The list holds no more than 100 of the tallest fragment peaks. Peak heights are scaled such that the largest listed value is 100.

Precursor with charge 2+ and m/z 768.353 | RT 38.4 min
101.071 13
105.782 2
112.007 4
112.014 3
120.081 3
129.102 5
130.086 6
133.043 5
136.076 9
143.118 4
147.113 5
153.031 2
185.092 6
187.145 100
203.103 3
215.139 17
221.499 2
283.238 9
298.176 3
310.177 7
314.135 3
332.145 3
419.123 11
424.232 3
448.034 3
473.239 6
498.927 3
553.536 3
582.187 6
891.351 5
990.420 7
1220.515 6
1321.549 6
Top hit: TITTEVC[Carbamidomethyl]EEYYK (99%)
PTMs: carbamidomethylation on C7
Explained intensity: 77%
Bonds covered: 7 of 11
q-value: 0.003
Protein match: Pyruvate, phosphate dikinase (ppdK, S6A7V9)
Location: 47-58
Peptide ends: one end was not made by the enzyme
Explained peaks: 129.102 (y1-H2O); 130.086 (y1-NH3); 133.043 (immonium C(cam)); 136.076 (immonium Y); 147.113 (y1); 185.092 (int TT-H2O); 187.145 (a2); 203.103 (int TT); 215.139 (b2); 298.176 (b3-H2O); 310.177 (y2); 314.135 (int TTE-H2O); 332.145 (int TTE); 419.123 (int C[Carbamidomethyl]EE); 473.239 (y3); 582.187 (int C[Carbamidomethyl]EEY); 891.351 (y6); 990.420 (y7); 1220.515 (y9)

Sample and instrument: Recorded for this sample: organism: Treponema pedis; material: cell pellet. Cleaved with trypsin. Source instrument: Q Exactive.